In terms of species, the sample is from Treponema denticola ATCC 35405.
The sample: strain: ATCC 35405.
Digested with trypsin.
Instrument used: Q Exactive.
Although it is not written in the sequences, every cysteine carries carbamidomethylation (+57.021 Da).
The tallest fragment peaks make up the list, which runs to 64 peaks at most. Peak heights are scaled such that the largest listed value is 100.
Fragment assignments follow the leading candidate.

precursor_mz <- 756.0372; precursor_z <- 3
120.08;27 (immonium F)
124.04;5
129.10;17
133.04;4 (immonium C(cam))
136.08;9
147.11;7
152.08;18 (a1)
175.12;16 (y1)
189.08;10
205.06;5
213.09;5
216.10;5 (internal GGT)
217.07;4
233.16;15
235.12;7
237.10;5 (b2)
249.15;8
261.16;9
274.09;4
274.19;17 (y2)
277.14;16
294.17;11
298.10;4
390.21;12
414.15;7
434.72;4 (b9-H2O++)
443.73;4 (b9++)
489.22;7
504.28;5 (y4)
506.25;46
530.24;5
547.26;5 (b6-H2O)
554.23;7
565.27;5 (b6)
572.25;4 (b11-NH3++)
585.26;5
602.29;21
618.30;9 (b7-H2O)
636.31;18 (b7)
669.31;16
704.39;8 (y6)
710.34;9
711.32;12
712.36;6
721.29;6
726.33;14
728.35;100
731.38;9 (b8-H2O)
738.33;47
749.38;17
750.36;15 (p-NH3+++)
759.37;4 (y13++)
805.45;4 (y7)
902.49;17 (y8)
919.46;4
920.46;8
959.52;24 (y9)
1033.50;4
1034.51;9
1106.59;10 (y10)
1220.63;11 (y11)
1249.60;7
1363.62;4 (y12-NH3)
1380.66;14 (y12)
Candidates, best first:
* (+42.01)-HGGGTIALHCNFGPTSLTEVR | 0.80
* something unlisted | 0.20
Observed mass: 2265.090 Da